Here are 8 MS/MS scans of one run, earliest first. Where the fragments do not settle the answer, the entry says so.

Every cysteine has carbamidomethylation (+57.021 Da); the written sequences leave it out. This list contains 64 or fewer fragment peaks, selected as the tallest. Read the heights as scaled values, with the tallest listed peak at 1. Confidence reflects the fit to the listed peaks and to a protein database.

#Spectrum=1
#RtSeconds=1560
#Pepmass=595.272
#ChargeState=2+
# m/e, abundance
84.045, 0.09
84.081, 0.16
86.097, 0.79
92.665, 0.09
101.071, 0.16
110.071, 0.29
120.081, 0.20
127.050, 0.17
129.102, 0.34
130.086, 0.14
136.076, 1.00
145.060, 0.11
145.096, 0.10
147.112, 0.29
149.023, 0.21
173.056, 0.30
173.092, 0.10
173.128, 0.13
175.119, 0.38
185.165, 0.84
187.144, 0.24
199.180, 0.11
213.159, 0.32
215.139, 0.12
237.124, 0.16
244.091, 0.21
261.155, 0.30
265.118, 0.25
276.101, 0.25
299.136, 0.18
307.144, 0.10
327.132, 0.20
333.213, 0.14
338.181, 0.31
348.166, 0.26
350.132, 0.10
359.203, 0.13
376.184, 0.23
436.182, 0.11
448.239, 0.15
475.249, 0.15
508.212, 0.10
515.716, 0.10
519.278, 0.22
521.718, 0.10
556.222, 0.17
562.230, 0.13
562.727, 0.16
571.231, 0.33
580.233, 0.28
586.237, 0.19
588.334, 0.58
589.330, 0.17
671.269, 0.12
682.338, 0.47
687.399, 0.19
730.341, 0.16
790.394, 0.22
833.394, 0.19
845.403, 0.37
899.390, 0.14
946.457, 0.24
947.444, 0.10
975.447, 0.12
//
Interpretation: GGT[+27.9949]TYYADSVK
Reliability: tentative
Close rivals: [+27.9949]-GGTTYYADSVK [doubtful]
Peak annotations, assuming the first: 84.081 [immonium K-NH3], 129.102 [y_1-H2O], 130.086 [y_1-NH3], 136.076 [immonium Y], 147.112 [y_1], 244.091 [b_3], 327.132 [b_4-H2O], 333.213 [y_3], 350.132 [int. YAD], 448.239 [y_4], 508.212 [b_5], 519.278 [y_5], 671.269 [b_6], 682.338 [y_6], 845.403 [y_7], 946.457 [y_8]

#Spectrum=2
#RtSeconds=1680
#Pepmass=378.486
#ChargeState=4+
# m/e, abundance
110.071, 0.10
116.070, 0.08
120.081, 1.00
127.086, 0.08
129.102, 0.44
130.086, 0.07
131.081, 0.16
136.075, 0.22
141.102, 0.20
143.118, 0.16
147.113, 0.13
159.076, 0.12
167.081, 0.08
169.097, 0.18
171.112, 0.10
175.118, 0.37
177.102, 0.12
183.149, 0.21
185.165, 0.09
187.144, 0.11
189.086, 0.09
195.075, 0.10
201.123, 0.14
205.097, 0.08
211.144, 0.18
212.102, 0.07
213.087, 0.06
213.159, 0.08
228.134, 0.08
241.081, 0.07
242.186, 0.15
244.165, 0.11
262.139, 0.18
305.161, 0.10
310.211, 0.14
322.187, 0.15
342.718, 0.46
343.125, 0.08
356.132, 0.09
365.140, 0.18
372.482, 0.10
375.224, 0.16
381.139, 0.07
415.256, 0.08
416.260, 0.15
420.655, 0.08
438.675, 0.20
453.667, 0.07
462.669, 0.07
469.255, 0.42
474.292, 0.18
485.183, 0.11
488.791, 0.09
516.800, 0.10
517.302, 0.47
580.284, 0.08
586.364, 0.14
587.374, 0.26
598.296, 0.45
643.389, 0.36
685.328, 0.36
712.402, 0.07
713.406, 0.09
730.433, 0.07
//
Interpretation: no reliable match

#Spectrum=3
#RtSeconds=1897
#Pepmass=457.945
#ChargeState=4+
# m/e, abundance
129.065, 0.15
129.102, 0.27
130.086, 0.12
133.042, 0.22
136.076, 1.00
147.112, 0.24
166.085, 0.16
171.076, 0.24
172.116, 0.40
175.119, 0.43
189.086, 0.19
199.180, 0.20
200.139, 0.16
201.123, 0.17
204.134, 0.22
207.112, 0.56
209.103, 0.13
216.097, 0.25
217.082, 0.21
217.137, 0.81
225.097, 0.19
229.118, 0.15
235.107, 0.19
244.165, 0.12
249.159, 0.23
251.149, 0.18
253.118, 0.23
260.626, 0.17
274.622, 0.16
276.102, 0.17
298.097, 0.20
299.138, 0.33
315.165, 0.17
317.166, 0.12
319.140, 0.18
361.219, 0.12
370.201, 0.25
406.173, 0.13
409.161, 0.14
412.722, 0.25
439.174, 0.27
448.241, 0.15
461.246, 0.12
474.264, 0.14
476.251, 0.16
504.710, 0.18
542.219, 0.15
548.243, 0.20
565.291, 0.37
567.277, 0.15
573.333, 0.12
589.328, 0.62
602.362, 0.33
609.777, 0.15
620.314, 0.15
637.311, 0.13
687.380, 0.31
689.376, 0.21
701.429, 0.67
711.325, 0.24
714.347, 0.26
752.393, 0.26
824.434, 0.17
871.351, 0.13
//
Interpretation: TDSFCPLHCPAHSHY
Reliability: fairly confident
PTMs: only the fixed ones
Explained intensity: 17%
Peptide ends: one end was not made by the enzyme
Peak annotations: 133.042 [immonium C(cam)], 136.076 [immonium Y], 189.086 [a_2], 217.082 [b_2], 319.140 [y_2], 406.173 [y_3], 504.710 [y_8^2], 609.777 [y_10^2], 711.325 [y_6], 871.351 [y_7]

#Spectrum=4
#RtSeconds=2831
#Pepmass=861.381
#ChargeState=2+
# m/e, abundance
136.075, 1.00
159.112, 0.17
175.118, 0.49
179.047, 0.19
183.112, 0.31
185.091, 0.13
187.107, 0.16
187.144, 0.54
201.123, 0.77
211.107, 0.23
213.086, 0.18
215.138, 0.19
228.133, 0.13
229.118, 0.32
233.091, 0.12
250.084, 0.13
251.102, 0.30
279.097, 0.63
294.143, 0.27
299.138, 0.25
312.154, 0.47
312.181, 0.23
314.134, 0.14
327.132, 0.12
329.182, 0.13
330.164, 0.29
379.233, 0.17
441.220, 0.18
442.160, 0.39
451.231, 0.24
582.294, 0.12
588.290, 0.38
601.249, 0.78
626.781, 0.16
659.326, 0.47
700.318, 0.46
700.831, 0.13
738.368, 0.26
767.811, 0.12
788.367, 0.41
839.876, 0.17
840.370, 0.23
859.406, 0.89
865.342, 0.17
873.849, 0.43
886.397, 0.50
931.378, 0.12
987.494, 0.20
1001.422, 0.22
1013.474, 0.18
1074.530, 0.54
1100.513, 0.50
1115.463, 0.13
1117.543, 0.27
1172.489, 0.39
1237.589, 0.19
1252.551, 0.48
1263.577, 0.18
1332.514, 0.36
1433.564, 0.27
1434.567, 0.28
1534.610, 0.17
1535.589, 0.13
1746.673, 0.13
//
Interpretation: YDYYSK[+43.0058]AEAHFER
Reliability: leaning
Close rivals: [+43.0058]-YDYYSKAEAHFER [doubtful]
Peak annotations, assuming the first: 136.075 [immonium Y], 175.118 [y_1], 251.102 [a_2], 279.097 [b_2], 442.160 [b_3], 451.231 [y_3], 588.290 [y_4], 659.326 [y_5], 788.367 [y_6], 859.406 [y_7], 1013.474 [y_8-NH3], 1100.513 [y_9-NH3], 1117.543 [y_9], 1263.577 [y_10-NH3]

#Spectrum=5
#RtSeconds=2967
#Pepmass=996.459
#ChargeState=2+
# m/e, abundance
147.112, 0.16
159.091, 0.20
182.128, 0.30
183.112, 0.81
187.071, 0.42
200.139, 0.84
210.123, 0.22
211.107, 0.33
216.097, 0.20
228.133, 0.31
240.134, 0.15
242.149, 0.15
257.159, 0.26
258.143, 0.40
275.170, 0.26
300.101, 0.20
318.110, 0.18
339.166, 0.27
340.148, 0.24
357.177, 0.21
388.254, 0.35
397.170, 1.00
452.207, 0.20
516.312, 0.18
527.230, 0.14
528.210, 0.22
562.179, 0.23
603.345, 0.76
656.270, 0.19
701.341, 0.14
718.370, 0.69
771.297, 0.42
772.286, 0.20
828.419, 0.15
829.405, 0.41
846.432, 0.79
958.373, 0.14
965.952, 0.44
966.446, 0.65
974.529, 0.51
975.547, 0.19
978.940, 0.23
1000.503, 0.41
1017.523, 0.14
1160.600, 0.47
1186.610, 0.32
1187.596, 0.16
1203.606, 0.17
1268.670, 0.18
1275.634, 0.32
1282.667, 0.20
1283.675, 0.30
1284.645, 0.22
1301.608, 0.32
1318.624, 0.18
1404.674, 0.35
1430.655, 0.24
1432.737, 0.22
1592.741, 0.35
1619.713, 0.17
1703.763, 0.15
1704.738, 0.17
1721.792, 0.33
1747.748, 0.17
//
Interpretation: QVEGMEDWK[+43.0058]QDSQLQK
Reliability: fairly confident
PTMs: carbamylation on K9
Explained intensity: 61%
Peak annotations: 147.112 [y_1], 159.091 [immonium W], 187.071 [int. EG], 200.139 [a_2], 210.123 [b_2-H2O], 211.107 [b_2-NH3], 216.097 [int. SQ], 228.133 [b_2], 242.149 [int. QL], 257.159 [y_2-H2O], 258.143 [y_2-NH3], 275.170 [y_2], 300.101 [int. EGM-H2O], 318.110 [int. EGM], 339.166 [b_3-H2O], 340.148 [b_3-NH3], 357.177 [b_3], 388.254 [y_3], 397.170 [b_4-NH3], 516.312 [y_4], 527.230 [b_5-H2O], 528.210 [b_5-NH3], 603.345 [y_5], 656.270 [b_6-H2O], 701.341 [y_6-NH3], 718.370 [y_6], 771.297 [b_7-H2O], 772.286 [b_7-NH3], 828.419 [y_7-H2O], 829.405 [y_7-NH3], 846.432 [y_7], 1000.503 [y_8-NH3], 1017.523 [y_8], 1203.606 [y_9], 1301.608 [y_10-NH3], 1318.624 [y_10], 1430.655 [y_11-NH3], 1747.748 [y_14-NH3]

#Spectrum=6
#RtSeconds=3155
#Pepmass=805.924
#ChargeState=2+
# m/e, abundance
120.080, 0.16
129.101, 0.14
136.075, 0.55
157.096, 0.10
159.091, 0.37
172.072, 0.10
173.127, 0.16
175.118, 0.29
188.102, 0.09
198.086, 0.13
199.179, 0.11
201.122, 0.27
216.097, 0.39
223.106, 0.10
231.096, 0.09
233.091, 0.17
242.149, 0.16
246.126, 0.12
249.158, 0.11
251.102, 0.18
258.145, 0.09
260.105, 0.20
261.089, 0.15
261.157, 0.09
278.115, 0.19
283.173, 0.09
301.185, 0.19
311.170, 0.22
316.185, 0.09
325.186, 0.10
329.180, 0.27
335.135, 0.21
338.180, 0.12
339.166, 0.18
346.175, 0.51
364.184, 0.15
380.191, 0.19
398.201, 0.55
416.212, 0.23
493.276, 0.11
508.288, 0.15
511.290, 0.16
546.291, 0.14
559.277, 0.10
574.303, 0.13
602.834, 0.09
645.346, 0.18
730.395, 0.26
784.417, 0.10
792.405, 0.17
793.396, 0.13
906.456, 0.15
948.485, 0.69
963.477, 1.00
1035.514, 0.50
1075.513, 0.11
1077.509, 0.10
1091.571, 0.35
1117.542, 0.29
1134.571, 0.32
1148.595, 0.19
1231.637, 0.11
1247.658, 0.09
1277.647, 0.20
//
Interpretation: YSLIK[+43.0058]GNFHAVYR
Reliability: leaning
Peak annotations: 120.080 [immonium F], 136.075 [immonium Y], 172.072 [int. GN], 173.127 [int. SL-CO], 175.118 [y_1], 201.122 [int. SL], 223.106 [a_2], 233.091 [b_2-H2O], 251.102 [b_2], 338.180 [y_2], 346.175 [b_3-H2O], 364.184 [b_3], 508.288 [y_4], 559.277 [y_9-NH3^2], 645.346 [y_5], 792.405 [y_6], 906.456 [y_7], 948.485 [b_8-H2O], 963.477 [y_8], 1117.542 [y_9-NH3], 1134.571 [y_9], 1247.658 [y_10]

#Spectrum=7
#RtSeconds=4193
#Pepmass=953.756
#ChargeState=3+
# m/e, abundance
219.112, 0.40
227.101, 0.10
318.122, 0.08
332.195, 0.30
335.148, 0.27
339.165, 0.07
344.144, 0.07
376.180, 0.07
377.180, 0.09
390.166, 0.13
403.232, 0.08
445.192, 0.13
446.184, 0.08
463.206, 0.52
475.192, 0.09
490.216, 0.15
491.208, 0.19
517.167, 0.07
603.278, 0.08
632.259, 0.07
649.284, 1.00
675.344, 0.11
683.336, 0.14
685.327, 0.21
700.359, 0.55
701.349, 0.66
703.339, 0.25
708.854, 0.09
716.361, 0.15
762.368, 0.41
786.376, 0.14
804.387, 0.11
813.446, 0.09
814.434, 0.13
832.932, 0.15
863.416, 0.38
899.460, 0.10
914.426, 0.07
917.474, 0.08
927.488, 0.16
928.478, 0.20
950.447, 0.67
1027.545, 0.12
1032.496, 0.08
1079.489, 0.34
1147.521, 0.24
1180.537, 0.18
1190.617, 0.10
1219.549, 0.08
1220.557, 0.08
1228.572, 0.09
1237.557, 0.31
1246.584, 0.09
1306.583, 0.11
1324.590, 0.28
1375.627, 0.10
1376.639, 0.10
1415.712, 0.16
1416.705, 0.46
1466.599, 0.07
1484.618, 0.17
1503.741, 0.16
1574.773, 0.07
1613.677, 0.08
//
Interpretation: FGSGSGPITLDDVECSGTESTLWQCR
Reliability: confident
PTMs: only the fixed ones
Explained intensity: 57%
Peptide ends: one end was not made by the enzyme
Peak annotations: 318.122 [y_2-NH3], 335.148 [y_2], 344.144 [int. LDD], 445.192 [int. TLDD], 446.184 [y_3-NH3], 463.206 [y_3], 475.192 [b_6-H2O], 632.259 [y_4-NH3], 649.284 [y_4], 675.344 [a_8], 685.327 [b_8-H2O], 703.339 [b_8], 762.368 [y_5], 786.376 [b_9-H2O], 804.387 [b_9], 863.416 [y_6], 899.460 [b_10-H2O], 917.474 [b_10], 950.447 [y_7], 1032.496 [b_11], 1079.489 [y_8], 1147.521 [b_12], 1180.537 [y_9], 1219.549 [y_10-H2O], 1220.557 [y_10-H2O isotope], 1228.572 [b_13-H2O], 1237.557 [y_10], 1246.584 [b_13], 1306.583 [y_11-H2O], 1324.590 [y_11], 1375.627 [b_14], 1376.639 [b_14 isotope], 1466.599 [y_12-H2O], 1484.618 [y_12]

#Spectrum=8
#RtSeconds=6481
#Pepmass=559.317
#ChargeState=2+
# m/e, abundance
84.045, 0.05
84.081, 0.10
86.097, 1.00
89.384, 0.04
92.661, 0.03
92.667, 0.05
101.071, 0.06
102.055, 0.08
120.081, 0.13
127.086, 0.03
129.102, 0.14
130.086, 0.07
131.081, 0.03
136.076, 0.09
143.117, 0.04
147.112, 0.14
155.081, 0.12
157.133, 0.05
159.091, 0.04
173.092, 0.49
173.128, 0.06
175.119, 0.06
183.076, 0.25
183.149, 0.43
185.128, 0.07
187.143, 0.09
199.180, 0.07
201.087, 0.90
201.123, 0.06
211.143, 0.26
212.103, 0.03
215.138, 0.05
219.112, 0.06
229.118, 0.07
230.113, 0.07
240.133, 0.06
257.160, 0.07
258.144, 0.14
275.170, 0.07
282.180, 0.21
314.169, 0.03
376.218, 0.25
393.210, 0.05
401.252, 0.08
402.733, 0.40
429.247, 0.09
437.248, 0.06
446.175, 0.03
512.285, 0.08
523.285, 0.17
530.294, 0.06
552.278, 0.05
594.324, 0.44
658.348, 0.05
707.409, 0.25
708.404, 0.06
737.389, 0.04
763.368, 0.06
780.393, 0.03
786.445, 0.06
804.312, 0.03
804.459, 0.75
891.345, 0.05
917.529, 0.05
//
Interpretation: EALPLAFTQK
Reliability: confident
PTMs: none
Explained intensity: 82%
Peptide ends: one end was not made by the enzyme
Peak annotations: 84.045 [immonium E-H2O], 84.081 [immonium K-NH3], 86.097 [immonium L/I], 101.071 [immonium Q], 102.055 [a_1], 120.081 [immonium F], 129.102 [y_1-H2O], 130.086 [y_1-NH3], 147.112 [y_1], 157.133 [int. AL-CO], 173.092 [a_2], 183.076 [b_2-H2O], 183.149 [int. LP-CO], 185.128 [int. AL], 201.087 [b_2], 211.143 [int. LP], 212.103 [int. TQ-H2O], 219.112 [int. AF], 230.113 [int. TQ], 257.160 [y_2-H2O], 258.144 [y_2-NH3], 275.170 [y_2], 282.180 [int. ALP], 314.169 [b_3], 376.218 [y_3], 393.210 [b_4-H2O], 402.733 [y_7^2], 429.247 [int. PLAF], 523.285 [y_4], 530.294 [int. PLAFT], 594.324 [y_5], 707.409 [y_6], 786.445 [y_7-H2O], 804.459 [y_7]

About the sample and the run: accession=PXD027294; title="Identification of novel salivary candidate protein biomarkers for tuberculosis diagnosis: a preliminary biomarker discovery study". Sample from Homo sapiens. Salivary proteins methanol/chloroform precipitated, FASP trypsin digestion, C18 desalting; nanoLC C18 (60 min 6-40% acetonitrile gradient) on Q Exactive Orbitrap, top-10 data-dependent acquisition, positive mode. The protease here was trypsin. The peptide ions were fragmented by HCD; the mass spectrometer was Q Exactive.